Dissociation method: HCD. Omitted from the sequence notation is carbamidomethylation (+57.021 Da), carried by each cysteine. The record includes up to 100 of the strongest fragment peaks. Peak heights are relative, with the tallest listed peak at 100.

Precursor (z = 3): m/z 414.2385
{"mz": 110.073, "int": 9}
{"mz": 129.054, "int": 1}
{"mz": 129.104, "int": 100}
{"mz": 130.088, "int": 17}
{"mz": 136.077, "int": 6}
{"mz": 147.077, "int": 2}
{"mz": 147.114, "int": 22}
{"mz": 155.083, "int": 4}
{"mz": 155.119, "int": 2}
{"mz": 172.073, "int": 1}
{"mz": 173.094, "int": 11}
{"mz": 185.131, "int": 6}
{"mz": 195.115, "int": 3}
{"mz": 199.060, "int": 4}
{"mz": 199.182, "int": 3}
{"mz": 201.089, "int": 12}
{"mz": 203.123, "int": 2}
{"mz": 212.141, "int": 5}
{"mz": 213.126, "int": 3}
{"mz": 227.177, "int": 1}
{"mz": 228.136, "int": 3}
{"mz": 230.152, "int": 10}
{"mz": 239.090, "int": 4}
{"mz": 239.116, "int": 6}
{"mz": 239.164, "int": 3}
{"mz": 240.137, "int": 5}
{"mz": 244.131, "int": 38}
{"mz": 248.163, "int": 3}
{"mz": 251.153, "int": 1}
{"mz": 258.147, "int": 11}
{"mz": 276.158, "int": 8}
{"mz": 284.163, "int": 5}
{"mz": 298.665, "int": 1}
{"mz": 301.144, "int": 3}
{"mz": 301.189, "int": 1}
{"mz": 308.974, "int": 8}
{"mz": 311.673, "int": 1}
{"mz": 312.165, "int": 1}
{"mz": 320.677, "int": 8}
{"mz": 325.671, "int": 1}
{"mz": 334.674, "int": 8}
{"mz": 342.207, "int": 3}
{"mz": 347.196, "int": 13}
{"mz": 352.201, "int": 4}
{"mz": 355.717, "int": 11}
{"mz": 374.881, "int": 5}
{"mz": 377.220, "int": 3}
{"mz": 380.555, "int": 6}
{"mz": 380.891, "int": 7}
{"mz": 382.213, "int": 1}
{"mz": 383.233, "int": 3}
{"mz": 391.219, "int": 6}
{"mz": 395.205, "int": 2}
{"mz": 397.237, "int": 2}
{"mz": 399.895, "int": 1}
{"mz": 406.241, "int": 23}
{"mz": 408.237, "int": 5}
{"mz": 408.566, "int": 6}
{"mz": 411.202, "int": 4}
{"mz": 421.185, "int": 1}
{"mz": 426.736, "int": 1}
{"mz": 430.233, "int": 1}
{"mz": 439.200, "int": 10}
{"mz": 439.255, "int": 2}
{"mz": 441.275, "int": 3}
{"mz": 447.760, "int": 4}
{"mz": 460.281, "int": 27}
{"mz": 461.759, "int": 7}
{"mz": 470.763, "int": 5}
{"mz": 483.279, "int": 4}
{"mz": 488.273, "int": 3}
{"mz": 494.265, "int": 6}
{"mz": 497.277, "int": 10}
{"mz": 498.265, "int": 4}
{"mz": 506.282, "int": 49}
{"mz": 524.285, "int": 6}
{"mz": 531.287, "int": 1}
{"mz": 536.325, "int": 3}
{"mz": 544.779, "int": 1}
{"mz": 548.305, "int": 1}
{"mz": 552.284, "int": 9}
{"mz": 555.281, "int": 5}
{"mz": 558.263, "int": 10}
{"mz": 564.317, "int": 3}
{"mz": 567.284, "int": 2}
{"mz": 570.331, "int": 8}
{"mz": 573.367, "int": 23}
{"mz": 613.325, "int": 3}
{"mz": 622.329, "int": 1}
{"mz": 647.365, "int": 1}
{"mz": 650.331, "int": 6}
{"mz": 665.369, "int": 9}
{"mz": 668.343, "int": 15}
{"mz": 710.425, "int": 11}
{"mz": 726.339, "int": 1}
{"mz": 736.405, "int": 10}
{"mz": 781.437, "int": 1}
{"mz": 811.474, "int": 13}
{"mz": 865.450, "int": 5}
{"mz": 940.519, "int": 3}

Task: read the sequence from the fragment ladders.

Given a precursor m/z of 414.2385 and a charge of 3+, the neutral mass equals 1239.694 Da.

The y series goes from the C-terminus, and its starting value is water plus a proton (19.018):
y1 147.114: +128.096 = K
y2 276.158: +129.044 = E
y3 347.196: +71.038 = A
y4 460.281: +113.085 = L/I
y5 573.367: +113.086 = L/I
y6 710.425: +137.058 = H
y7 811.474: +101.049 = T
y8 940.519: +129.045 = E
Taking the last y ion from MH+ leaves 300.18 = a stretch that the mass alone does not identify

From the N-terminus, the b series, with one proton (1.007) as its origin:
b2 230.152: +229.145 = a gap that could be K + T
b3 301.189: +71.037 = A
b4 430.233: +129.044 = E
b5 531.287: +101.054 = T
b6 668.343: +137.056 = H

Result: [229.145]AETHLLAEK, incomplete where a mass is shown. I and L are not distinguished.

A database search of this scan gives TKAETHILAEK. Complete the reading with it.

Gap 229.145 -> TK (229.143)
Its calculated mass is 1239.682 Da, and the precursor gives 1239.694.

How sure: firm
What each peak is: y1 +K (147.114), y2 +E (276.158), y3 +A (347.196), y4 +L (460.281), y5 +I (573.367), y6 +H (710.425), y6 2+ (355.717), y7 +T (811.474), y7 2+ (406.241), y8 +E (940.519), y8 2+ (470.763), y9 2+ +A (506.282), y10 2+ +K (570.331), y10 3+ (380.555), b2 +TK (230.152), b3 +A (301.189), b4 +E (430.233), b5 +T (531.287), b6 +H (668.343), b6 2+ (334.674), b7 2+ +I (391.219), b8 2+ +L (447.760), b9 2+ +A (483.279), y1-H2O (129.104), y1-NH3 (130.088), y2-H2O (258.147), y7-H2O 2+ (397.237), y8-H2O 2+ (461.759), y9-H2O 2+ (497.277), b2-H2O (212.141), b2-NH3 (213.126), b3-NH3 (284.163), b6-H2O (650.331), b6-H2O 2+ (325.671), b7-H2O 2+ (382.213), precursor-H2O 3+ (408.237), precursor-NH3 3+ (408.566), internal AE-CO (173.094), internal LA (185.131), internal IL-CO (199.182), internal AE (201.089), internal IL (227.177), internal TH (239.116), internal HI (251.153), internal THI (352.201), internal AETH (439.200), Imm-H (110.073), y10 3+ M+1 (380.891)